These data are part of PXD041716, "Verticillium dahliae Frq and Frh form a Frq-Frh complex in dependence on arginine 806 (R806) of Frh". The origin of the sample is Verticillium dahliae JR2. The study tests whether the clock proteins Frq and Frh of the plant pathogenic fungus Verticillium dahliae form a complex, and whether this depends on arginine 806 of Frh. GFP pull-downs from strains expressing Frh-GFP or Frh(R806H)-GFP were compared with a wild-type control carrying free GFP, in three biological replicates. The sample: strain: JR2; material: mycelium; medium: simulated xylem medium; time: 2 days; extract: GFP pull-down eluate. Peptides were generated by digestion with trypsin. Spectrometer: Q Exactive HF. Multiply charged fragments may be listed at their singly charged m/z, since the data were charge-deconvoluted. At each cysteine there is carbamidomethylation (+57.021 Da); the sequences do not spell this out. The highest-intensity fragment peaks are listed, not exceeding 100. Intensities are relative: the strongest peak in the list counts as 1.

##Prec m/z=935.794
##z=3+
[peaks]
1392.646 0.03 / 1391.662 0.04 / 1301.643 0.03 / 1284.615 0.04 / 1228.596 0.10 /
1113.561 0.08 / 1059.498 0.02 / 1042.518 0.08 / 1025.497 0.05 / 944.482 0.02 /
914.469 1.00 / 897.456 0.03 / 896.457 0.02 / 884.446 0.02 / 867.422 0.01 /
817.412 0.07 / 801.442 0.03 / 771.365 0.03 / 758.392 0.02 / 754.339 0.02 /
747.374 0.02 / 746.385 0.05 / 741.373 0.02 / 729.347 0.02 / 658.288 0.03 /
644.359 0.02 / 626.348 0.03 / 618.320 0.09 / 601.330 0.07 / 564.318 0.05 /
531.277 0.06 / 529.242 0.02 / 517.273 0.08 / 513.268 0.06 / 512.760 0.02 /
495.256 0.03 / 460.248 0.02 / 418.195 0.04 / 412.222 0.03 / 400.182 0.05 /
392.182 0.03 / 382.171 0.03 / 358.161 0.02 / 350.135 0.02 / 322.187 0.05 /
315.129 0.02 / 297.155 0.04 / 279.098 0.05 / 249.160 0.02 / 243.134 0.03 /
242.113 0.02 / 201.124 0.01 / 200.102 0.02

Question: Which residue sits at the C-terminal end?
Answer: R = arginine.

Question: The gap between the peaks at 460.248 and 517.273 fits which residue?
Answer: Gap of 57.025 observed, consistent with residue mass 57.021 for glycine (G).

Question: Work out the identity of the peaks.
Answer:
- y9, 914.469
- y12, 1228.596
- y6, 618.320
- y10, 1042.518
- y11, 1113.561
- y5, 517.273
- y8, 817.412
- b6-H2O, 513.268
- b6, 531.277
- y10-NH3, 1025.497
- b5-H2O, 400.182
- int. YD, 279.098
- y7, 746.385
- b12-NH3, 1284.615
- y13, 1391.662
- int. AQP, 297.155
- b5, 418.195
- y9-NH3, 897.456
- b12, 1301.643
- int. LYD, 392.182
- int. LE, 243.134
- b7-H2O, 626.348
- b7, 644.359
- y9-H2O, 896.457
- int. AQ, 200.102
- int. YDA, 350.135
- y10-H2O++, 512.760
- b3-H2O, 242.113
- b8, 758.392
- int. DLE, 358.161
- b9, 944.482
- b10, 1059.498
- y7-NH3, 729.347
- int. DAQ, 315.129
- int. LNWD, 529.242
- b8-NH3, 741.373
- y4, 460.248

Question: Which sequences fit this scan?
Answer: TSASAILNWDLELYDAQPAQTGGLDR (prob. 0.99)

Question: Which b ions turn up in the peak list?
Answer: b5, b6, b7, b8, b9, b10 and b12.

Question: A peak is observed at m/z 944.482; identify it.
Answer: m/z 944.482 represents b9, namely the first 9 residues (TSASAILNW), charge 1+.